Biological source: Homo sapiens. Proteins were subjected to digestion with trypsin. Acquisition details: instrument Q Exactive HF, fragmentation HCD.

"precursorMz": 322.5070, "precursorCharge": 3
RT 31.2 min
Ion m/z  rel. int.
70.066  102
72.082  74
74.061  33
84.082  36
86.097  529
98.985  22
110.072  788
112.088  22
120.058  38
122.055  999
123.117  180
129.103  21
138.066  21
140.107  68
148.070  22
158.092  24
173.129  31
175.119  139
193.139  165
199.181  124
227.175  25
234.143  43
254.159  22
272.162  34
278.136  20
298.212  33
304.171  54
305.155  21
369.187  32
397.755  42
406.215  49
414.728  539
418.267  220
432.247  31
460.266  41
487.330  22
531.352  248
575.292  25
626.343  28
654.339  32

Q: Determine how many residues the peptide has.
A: 7 amino acid residues.

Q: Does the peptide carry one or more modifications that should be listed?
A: Nope.

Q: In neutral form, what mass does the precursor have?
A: First m/z − 1.00728, then × 3: 964.499 Da.

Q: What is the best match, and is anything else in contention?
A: HPRDWVR, probability 95%

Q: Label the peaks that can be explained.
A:
175.119 → y1
460.266 → y3
575.292 → y4
414.728 → y6++
158.092 → y1-NH3
406.215 → y6-NH3++
369.187 → internal PRD
654.339 → internal PRDWV
70.066 → immonium P
72.082 → immonium V
110.072 → immonium H
112.088 → immonium R-NH3

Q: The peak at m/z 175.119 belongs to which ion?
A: The signal at m/z 175.119 corresponds to y1, namely the last residue (R), charge 1+.

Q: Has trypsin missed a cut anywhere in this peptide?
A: Cleavage did not occur after R3; the total is 1.